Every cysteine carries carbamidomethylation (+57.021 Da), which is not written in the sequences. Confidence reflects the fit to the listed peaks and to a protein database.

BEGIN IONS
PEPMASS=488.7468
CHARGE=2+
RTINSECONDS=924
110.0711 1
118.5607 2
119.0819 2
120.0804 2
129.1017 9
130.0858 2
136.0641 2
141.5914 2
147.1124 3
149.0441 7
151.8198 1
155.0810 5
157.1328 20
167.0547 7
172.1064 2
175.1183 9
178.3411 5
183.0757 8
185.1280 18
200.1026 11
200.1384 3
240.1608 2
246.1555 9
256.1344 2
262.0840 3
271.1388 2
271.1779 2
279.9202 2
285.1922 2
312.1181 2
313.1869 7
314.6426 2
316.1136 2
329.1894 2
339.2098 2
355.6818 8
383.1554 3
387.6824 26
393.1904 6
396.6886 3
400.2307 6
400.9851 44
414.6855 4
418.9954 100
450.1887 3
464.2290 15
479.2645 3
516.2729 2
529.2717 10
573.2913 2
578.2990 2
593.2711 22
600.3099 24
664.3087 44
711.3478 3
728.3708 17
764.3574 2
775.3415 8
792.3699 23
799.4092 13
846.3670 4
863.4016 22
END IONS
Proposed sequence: IAQAEAM[Oxidation]AR
Certainty: 99%
Elemental formula: C39H69N13O14S | Calculated mass: 975.4808 Da | Mass error: -1.8 ppm | Matched intensity: 55% | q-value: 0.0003 | Neutral mass: 975.479 Da | Residues whose order the peaks leave open: none
Matched peaks: 175.1183 -> y1 +R, 246.1555 -> y2 +A, 393.1904 -> y3 +M[Oxidation], 464.2290 -> y4 +A, 593.2711 -> y5 +E, 664.3087 -> y6 +A, 792.3699 -> y7 +Q, 396.6886 -> y7(2+), 863.4016 -> y8 +A, 185.1280 -> b2 +IA, 313.1869 -> b3 +Q, 400.2307 -> y4-CH4SO, 529.2717 -> y5-CH4SO, 600.3099 -> y6-CH4SO, 728.3708 -> y7-CH4SO, 775.3415 -> y7-NH3, 387.6824 -> y7-H2O(2+), 799.4092 -> y8-CH4SO, 846.3670 -> y8-NH3, 157.1328 -> a2, 285.1922 -> a3, 172.1064 -> internal AQ-CO, 200.1026 -> internal AQ, 271.1388 -> internal AQA

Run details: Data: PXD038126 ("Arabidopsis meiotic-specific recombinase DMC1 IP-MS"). Origin (species): Arabidopsis thaliana. The sample: treatment: anti-FLAG immunoprecipitation. Proteins were subjected to digestion with trypsin. Spectra from Orbitrap Fusion Lumos, fragmentation method HCD.